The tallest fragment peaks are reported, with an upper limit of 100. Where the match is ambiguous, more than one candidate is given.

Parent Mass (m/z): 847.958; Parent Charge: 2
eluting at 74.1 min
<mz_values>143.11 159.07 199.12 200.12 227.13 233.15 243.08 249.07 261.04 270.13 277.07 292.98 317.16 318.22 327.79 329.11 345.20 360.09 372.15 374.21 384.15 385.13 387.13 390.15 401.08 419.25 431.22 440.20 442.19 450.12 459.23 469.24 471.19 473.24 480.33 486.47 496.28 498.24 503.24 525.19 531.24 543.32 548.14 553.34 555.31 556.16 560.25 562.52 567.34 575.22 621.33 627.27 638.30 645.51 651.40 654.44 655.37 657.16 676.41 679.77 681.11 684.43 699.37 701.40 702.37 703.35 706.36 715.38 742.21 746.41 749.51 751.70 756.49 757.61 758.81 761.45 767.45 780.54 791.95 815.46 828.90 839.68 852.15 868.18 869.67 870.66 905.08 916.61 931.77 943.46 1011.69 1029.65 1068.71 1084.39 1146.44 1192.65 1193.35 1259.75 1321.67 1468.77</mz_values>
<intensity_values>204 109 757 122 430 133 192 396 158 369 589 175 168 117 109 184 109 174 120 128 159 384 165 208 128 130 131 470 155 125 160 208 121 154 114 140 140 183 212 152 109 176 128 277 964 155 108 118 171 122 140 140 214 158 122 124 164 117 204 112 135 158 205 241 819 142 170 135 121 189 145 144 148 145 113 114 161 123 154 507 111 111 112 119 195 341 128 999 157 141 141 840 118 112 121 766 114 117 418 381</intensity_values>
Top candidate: LLFEYLTLFGIDDK[+8.0142]
Probability correct: 99%
Explained intensity: 40%
Species: Homo sapiens
Order not fixed by the main ion series: D13-K14
Ion assignments: 916.61: y8, 555.31: y5, 1029.65: y9, 702.37: y6, 1192.65: y10, 199.12: a2, 815.46: y7, 227.13: b2, 1321.67: y11, 385.13: y3, 1468.77: y12, 270.13: y2, 638.30: a5, 503.24: b4, 498.24: y4, 556.16: y5 M+1, 703.35: y6 M+1, 374.21: b3, 761.45: b6-18

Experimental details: The sample was sourced from Homo sapiens. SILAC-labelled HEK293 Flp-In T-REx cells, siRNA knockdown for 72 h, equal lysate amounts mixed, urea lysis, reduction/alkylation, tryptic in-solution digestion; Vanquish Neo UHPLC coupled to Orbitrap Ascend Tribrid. Experimental condition: strain: HEK293 Flp-In T-REx; material: whole cell lysate; medium: SILAC DMEM high glucose with 10% dialyzed FBS; time: 72 h after siRNA transfection; silac mix: TRABD siRNA versus non-targeting siRNA. The peptides result from digestion with trypsin. The peptide ions were fragmented by HCD; the mass spectrometer was Orbitrap Ascend. Fragment tolerance: 0.5 m/z.